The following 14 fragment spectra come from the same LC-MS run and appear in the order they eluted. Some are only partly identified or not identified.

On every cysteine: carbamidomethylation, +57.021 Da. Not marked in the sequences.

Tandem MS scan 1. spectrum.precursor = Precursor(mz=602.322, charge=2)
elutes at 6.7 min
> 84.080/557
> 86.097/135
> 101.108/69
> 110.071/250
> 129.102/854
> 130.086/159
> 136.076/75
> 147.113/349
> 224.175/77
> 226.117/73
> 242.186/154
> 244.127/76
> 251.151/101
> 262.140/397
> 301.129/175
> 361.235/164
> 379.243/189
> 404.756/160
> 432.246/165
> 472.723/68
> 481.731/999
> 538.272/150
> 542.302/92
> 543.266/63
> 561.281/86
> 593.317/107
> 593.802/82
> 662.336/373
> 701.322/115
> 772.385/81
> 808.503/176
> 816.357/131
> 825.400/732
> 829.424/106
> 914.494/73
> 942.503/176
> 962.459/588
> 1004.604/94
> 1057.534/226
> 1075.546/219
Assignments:
84.080 → immonium K-NH3
86.097 → immonium L/I
101.108 → immonium K
129.102 → y1-H2O
130.086 → y1-NH3
147.113 → y1
244.127 → y2-H2O
262.140 → y2
432.246 → y4
542.302 → b5
593.317 → precursor-H2O++
593.802 → precursor-NH3++
662.336 → y6
942.503 → b9
1057.534 → b10
Match: RAEGKETIGDK
Assignment confidence: favoured
Measured neutral mass: 1202.629 Da

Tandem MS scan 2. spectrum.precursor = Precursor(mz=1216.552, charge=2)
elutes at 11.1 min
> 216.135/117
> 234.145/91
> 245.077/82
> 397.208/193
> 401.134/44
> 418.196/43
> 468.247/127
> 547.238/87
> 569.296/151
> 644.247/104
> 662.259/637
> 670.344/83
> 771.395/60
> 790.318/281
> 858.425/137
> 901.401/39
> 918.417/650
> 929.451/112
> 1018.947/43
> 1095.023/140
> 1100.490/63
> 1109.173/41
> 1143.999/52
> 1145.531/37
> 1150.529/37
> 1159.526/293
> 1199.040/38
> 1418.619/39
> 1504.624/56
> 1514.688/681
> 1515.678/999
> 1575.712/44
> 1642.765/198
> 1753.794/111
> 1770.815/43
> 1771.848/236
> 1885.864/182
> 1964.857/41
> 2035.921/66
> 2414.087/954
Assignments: none
Match: no reliable match
Measured neutral mass: 2431.089 Da

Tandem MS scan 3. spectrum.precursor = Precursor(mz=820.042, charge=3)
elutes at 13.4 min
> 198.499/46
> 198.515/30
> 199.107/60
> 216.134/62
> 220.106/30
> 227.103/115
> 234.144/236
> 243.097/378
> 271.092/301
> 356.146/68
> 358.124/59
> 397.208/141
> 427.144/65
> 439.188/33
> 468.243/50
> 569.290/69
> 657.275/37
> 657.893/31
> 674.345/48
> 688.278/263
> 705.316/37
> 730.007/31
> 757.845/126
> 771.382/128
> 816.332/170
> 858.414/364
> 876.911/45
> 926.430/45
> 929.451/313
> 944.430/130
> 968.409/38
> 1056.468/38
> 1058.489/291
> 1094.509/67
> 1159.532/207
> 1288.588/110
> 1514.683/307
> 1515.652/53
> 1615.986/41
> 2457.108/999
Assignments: none
Match: no reliable match
Measured neutral mass: 2457.104 Da

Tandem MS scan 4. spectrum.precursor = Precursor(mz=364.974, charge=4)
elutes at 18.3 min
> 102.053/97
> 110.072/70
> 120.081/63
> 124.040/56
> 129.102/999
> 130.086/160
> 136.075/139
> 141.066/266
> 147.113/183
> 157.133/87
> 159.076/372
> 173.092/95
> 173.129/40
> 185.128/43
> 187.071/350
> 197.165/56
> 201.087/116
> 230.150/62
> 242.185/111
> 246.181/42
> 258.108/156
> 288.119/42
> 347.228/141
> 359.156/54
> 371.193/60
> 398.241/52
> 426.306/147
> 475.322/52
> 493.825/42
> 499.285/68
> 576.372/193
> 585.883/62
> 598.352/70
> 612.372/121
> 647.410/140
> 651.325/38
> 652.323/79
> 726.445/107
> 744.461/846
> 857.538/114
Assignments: none
Match: not identified
Measured neutral mass: 1455.867 Da

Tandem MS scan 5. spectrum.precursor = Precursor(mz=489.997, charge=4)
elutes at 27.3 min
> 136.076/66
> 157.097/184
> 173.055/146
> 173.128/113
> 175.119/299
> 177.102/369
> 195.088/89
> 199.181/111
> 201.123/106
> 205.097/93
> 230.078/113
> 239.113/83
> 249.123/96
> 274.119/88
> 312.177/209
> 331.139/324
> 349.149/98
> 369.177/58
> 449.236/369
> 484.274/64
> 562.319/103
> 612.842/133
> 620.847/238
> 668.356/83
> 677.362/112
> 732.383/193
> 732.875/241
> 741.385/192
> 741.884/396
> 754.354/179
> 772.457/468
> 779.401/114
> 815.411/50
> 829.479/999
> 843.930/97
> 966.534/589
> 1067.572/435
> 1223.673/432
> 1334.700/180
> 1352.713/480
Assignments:
136.076 → immonium Y
157.097 → b2
175.119 → y1
312.177 → y2
843.930 → y14++
Match: VGGGKSRGYGFIEYSSHR
Assignment confidence: uncertain
Measured neutral mass: 1955.959 Da

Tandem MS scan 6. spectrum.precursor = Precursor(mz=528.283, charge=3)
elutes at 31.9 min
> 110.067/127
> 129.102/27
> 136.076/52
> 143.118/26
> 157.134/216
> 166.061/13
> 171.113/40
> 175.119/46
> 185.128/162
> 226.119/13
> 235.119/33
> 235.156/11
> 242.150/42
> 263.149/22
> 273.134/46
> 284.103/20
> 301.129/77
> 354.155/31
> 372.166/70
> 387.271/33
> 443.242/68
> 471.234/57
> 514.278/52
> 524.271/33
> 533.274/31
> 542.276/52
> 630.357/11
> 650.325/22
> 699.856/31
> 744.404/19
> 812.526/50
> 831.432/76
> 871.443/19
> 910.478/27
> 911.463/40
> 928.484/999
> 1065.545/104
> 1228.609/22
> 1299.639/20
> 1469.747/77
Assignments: none
Match: unidentified
Measured neutral mass: 1581.827 Da

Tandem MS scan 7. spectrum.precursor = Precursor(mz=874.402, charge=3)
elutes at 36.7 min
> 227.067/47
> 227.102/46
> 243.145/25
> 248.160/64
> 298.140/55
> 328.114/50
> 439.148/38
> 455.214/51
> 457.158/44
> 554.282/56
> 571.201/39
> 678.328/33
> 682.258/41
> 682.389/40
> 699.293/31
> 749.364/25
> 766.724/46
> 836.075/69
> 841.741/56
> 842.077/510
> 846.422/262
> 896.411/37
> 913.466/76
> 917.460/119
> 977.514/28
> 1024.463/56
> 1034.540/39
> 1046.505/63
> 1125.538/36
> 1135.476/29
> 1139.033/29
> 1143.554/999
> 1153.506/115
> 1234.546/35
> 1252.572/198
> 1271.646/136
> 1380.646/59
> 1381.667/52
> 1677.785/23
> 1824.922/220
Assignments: none
Match: not identified
Measured neutral mass: 2620.184 Da

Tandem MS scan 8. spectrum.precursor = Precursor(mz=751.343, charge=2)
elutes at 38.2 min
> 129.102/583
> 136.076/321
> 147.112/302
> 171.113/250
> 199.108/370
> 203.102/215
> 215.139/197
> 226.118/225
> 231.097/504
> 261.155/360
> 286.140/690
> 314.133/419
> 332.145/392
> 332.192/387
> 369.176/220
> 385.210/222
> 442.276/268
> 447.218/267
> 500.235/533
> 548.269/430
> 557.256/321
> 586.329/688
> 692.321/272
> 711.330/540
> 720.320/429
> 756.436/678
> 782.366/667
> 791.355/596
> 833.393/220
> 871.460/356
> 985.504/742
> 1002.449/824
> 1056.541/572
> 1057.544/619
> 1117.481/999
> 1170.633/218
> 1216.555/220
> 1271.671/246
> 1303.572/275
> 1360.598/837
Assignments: none
Match: not identified
Measured neutral mass: 1500.671 Da

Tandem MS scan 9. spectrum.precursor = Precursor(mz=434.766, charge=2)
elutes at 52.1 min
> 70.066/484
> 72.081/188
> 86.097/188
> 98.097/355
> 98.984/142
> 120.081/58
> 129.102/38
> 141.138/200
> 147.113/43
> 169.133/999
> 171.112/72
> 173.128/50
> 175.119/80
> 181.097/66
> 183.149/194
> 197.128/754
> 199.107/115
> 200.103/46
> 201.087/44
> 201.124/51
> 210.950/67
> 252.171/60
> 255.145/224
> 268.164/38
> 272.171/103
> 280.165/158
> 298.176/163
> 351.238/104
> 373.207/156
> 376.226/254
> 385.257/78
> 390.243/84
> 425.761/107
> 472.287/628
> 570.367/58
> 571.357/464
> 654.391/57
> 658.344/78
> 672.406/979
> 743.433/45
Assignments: none
Match: unknown
Measured neutral mass: 867.517 Da

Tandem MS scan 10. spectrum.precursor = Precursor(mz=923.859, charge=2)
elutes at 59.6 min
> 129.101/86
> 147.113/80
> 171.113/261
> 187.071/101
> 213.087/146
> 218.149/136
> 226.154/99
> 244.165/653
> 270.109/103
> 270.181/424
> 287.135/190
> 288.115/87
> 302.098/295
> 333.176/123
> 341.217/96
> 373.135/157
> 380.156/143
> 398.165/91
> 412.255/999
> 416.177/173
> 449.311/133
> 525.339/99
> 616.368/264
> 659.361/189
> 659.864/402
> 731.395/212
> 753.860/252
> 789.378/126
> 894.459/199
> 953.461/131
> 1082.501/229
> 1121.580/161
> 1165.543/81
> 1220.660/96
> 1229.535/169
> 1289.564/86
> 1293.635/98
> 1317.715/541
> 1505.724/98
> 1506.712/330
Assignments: none
Match: unknown
Measured neutral mass: 1845.703 Da

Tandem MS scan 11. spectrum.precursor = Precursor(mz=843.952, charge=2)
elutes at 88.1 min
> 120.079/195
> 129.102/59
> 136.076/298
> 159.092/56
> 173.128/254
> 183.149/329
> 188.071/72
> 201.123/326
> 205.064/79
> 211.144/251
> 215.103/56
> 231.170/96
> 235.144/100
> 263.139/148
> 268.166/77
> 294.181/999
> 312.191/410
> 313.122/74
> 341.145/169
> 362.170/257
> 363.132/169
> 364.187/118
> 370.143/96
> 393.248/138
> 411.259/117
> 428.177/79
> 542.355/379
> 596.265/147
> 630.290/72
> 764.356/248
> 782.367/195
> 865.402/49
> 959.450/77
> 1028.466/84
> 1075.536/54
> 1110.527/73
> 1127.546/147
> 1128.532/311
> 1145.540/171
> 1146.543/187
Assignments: none
Match: not identified
Measured neutral mass: 1685.889 Da

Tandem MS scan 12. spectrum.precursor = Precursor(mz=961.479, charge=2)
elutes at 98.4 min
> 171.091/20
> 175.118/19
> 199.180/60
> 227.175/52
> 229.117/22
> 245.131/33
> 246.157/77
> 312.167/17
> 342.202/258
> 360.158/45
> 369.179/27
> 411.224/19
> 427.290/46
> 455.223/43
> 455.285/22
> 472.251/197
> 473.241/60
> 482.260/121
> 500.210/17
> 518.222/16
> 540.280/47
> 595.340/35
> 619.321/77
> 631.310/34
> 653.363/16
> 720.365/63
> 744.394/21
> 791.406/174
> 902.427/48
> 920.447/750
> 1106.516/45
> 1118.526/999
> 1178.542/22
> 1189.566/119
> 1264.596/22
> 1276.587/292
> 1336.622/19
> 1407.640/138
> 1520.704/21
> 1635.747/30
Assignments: none
Match: unknown
Measured neutral mass: 1920.943 Da

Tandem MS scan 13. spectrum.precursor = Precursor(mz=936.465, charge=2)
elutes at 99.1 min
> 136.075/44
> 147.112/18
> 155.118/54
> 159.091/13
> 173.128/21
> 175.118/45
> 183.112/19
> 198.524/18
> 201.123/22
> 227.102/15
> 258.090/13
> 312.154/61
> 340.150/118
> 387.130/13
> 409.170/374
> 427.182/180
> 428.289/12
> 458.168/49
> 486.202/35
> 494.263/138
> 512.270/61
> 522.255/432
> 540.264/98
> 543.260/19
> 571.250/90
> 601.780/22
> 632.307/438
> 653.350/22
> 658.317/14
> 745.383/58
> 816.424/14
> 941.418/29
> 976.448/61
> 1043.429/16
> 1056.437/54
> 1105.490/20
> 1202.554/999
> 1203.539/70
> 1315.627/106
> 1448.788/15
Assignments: none
Match: unidentified
Measured neutral mass: 1870.915 Da

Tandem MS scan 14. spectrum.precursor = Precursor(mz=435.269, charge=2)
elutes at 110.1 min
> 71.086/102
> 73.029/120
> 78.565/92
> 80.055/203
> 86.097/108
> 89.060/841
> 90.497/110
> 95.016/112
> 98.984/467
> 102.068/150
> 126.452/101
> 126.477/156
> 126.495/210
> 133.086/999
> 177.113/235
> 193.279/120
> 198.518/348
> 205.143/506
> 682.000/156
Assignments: none
Match: no confident match
Measured neutral mass: 868.523 Da

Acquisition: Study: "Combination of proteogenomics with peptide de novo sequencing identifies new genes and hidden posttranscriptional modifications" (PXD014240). The analysed material came from Sordaria macrospora. The sample was digested using trypsin.